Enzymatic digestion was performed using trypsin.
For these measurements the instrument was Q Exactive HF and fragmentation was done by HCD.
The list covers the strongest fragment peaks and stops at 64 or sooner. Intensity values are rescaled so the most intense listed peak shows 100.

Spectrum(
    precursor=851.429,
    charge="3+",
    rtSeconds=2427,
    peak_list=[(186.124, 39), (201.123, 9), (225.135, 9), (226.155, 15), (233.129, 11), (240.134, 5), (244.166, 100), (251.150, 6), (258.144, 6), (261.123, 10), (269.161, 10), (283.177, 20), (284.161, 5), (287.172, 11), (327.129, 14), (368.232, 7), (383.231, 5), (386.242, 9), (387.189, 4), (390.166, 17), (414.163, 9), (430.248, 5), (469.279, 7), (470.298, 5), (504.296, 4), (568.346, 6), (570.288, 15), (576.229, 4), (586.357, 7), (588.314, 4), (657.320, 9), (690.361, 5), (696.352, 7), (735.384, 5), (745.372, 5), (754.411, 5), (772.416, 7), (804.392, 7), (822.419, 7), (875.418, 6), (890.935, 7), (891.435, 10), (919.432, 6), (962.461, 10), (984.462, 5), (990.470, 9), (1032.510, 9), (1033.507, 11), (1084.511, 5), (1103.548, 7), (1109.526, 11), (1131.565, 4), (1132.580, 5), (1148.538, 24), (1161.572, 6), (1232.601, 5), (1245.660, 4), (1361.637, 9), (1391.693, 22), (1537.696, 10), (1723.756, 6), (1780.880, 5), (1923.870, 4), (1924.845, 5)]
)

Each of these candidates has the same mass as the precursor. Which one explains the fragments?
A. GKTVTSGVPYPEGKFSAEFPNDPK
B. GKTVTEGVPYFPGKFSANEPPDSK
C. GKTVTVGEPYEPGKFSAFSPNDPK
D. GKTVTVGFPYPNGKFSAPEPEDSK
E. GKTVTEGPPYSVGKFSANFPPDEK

Choice C, GKTVTVGEPYEPGKFSAFSPNDPK. b and y ion matches: 6 for A, 7 for B, 18 for C, 5 for D and 4 for E.

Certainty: 99%
Interpreted peaks: b_2 at 186.124; int(TV) at 201.123; y_2-H2O at 226.155; int(PY-CO) at 233.129; int(TVG-H2O) at 240.134; y_2 at 244.166; int(TVG) at 258.144; int(PY) at 261.123; b_3-H2O at 269.161; int(PGK) at 283.177; b_3 at 287.172; int(PND) at 327.129; b_4-H2O at 368.232; b_4 at 386.242; int(TVGE) at 387.189; int(EPY) at 390.166; int(SPND) at 414.163; int(PGKF) at 430.248; b_5-H2O at 469.279; b_6-H2O at 568.346; y_5 at 570.288; b_6 at 586.357; int(PGKFSA) at 588.314; y_6 at 657.320; y_13^2 at 696.352; b_8-H2O at 754.411; b_8 at 772.416; y_7 at 804.392; y_8 at 875.418; y_16^2 at 890.935; y_16^2 iso1 at 891.435; y_9 at 962.461; y_19^2 at 1033.507; y_10 at 1109.526; b_11 at 1161.572; y_13 at 1391.693; y_16 at 1780.880